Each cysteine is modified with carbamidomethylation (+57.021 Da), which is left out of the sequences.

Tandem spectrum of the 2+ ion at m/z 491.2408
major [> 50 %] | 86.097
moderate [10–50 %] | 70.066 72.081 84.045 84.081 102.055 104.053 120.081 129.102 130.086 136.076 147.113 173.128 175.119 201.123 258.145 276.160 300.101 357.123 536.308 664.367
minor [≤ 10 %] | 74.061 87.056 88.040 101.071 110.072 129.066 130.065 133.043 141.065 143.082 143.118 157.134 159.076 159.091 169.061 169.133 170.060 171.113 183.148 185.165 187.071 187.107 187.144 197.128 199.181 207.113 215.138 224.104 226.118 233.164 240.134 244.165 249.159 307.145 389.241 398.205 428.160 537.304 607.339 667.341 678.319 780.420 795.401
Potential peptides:
1. EGMGAFLEK (0.99)
Error: +3.4 ppm
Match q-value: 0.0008
Observed mass: 980.467 Da
Order not fixed by the main ion series: E1-G2
Labelled peaks:
ion	m/z
imm. E-H2O	84.045
imm. K-NH3	84.081
imm. L/I	86.097
int(GA-CO)	101.071
a1	102.055
imm. M	104.053
imm. F	120.081
int(GA)	129.066
y1-H2O	129.102
y1-NH3	130.086
y1	147.113
a2	159.076
b2-H2O	169.061
b2	187.071
y2-H2O	258.145
y2	276.160
b3-H2O	300.101
b4-H2O	357.123
y3	389.241
y7++	398.205
b5-H2O	428.160
y4	536.308
y5	607.339
y6	664.367
y7	795.401

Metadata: The peptides come from proteins digested with trypsin.